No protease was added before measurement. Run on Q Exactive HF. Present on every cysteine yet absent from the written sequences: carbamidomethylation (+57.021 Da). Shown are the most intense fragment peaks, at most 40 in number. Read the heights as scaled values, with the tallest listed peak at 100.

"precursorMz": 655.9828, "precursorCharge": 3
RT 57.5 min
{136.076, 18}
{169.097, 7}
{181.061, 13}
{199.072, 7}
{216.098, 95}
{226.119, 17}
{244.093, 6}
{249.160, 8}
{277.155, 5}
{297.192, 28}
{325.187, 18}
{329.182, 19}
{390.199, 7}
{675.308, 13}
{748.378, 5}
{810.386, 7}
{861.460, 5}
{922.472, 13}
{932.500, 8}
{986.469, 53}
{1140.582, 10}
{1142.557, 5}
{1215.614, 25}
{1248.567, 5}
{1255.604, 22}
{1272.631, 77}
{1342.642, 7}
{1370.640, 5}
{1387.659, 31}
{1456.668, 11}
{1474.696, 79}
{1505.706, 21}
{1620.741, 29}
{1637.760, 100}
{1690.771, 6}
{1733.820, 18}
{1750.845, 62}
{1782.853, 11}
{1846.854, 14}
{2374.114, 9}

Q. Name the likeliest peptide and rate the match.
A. SQIYSDGPGEALRAMKEN
Certainty: secure, 99%

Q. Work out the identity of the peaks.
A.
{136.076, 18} [Imm-Y]
{169.097, 7} [?]
{181.061, 13} [?]
{199.072, 7} [b2-NH3]
{216.098, 95} [b2]
{226.119, 17} [?]
{244.093, 6} [y2-H2O]
{249.160, 8} [internal IY-CO]
{277.155, 5} [internal IY]
{297.192, 28} [?]
{325.187, 18} [?]
{329.182, 19} [b3]
{390.199, 7} [y3]
{675.308, 13} [?]
{748.378, 5} [y6]
{810.386, 7} [y15-H2O++]
{861.460, 5} [y7]
{922.472, 13} [?]
{932.500, 8} [y8]
{986.469, 53} [?]
{1140.582, 10} [?]
{1142.557, 5} [?]
{1215.614, 25} [y11]
{1248.567, 5} [?]
{1255.604, 22} [y12-NH3]
{1272.631, 77} [y12]
{1342.642, 7} [?]
{1370.640, 5} [y13-NH3]
{1387.659, 31} [y13]
{1456.668, 11} [?]
{1474.696, 79} [y14]
{1505.706, 21} [?]
{1620.741, 29} [y15-NH3]
{1637.760, 100} [y15]
{1690.771, 6} [?]
{1733.820, 18} [y16-NH3]
{1750.845, 62} [y16]
{1782.853, 11} [?]
{1846.854, 14} [?]
{2374.114, 9} [?]

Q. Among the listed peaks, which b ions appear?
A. b2 and b3.

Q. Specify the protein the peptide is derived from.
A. ATP-dependent RNA helicase DDX3X (DDX3X, O00571), residues 240 to 257.